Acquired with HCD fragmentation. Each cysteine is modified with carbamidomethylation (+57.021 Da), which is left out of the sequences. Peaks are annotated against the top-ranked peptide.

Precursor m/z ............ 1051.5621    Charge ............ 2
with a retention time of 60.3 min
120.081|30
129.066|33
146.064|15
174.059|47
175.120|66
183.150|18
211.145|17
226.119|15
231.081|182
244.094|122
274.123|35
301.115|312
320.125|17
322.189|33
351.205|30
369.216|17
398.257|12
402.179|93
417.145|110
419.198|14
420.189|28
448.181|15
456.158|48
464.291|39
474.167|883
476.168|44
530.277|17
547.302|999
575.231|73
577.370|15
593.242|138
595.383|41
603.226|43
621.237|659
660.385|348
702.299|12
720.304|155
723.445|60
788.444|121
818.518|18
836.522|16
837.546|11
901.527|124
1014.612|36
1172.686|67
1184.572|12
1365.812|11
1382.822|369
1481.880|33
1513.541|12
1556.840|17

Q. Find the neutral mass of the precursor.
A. The neutral mass is 2101.110 Da, from (m/z − 1.00728) × 2.

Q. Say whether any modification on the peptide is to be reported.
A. Yes. The peptide carries the following: acetylation on the N-terminus.

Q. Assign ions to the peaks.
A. 175.120 -> y1 +R; 322.189 -> y2 +F; 547.302 -> y4 +PQ; 660.385 -> y5 +L; 788.444 -> y6 +Q; 901.527 -> y7 +L; 1014.612 -> y8 +L; 1172.686 -> y10 +GT; 1382.822 -> y12 +PL; 1481.880 -> y13 +V; 174.059 -> b1 +(ac)-M; 231.081 -> b2 +G; 417.145 -> b4 +AD; 474.167 -> b5 +G; 621.237 -> b6 +F; 720.304 -> b7 +V; 530.277 -> y4-NH3; 456.158 -> b5-H2O; 603.226 -> b6-H2O; 702.299 -> b7-H2O; 146.064 -> a1; 274.123 -> a3; 593.242 -> a6; 129.066 -> internal GA; 183.150 -> internal PL-CO; 211.145 -> internal PL; 226.119 -> internal PQ; 244.094 -> internal GAD; 301.115 -> internal GADG; 320.125 -> internal DGF; 369.216 -> internal PLGT; 419.198 -> internal DGFV; 595.383 -> internal PLGTLL; 120.081 -> immonium F

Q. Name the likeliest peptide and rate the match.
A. (ac)-MGADGFVPLGTLLQLPQFR 0.99

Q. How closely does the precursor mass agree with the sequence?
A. The m/z calculates to 1051.5588, so the error is +3.1 ppm.

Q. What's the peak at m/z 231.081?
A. The ion observed at m/z 231.081 is b2. It represents the first 2 residues (MG), charge 1+.